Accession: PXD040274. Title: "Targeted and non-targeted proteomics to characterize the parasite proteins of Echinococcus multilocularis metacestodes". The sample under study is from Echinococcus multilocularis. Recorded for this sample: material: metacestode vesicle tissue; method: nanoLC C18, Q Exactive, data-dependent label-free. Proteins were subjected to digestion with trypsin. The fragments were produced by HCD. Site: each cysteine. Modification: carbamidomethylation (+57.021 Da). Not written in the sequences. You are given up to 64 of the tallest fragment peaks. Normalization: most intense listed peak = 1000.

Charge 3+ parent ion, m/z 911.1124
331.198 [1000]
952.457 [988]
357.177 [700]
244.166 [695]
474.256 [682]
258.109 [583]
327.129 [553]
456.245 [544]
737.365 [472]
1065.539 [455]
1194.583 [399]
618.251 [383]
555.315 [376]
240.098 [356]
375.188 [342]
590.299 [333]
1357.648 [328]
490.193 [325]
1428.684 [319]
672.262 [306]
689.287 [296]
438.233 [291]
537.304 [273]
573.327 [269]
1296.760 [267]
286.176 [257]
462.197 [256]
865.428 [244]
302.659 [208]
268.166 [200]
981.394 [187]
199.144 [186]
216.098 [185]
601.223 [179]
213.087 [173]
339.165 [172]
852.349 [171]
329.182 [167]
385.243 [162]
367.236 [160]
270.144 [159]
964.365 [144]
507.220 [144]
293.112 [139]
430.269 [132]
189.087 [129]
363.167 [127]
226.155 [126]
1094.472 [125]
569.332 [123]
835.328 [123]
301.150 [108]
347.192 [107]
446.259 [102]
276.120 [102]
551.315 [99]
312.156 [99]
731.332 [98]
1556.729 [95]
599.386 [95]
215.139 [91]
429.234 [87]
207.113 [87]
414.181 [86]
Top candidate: STSVVVIPDNYQAYEISQFCVSPK
ID confidence: confident
Modifications: only the fixed ones
Calculated mass: 2730.3211 Da
Matched intensity: 73%
Cleavages seen: 16 of 23
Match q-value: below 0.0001
From protein: Hypoxanthine phosphoribosyltransferase (EmuJ_000758800, A0A068YCV1)
Organism: Echinococcus multilocularis
Identified fragments:
mz,ion
244.166,y2 +PK
331.198,y3 +S
430.269,y4 +V
590.299,y5 +C
737.365,y6 +F
865.428,y7 +Q
952.457,y8 +S
1065.539,y9 +I
1194.583,y10 +E
1357.648,y11 +Y
1428.684,y12 +A
189.087,b2 +ST
276.120,b3 +S
375.188,b4 +V
474.256,b5 +V
573.327,b6 +V
226.155,y2-18
258.109,b3-18
357.177,b4-18
456.245,b5-18
555.315,b6-18
347.192,a4
446.259,a5
199.144,internal VV
213.087,internal PD
216.098,internal SQ
268.166,internal SVV-18
286.176,internal SVV
293.112,internal YE
327.129,internal PDN
329.182,internal ISQ
363.167,internal YQA
385.243,internal SVVV
490.193,internal PDNY
618.251,internal PDNYQ
689.287,internal PDNYQA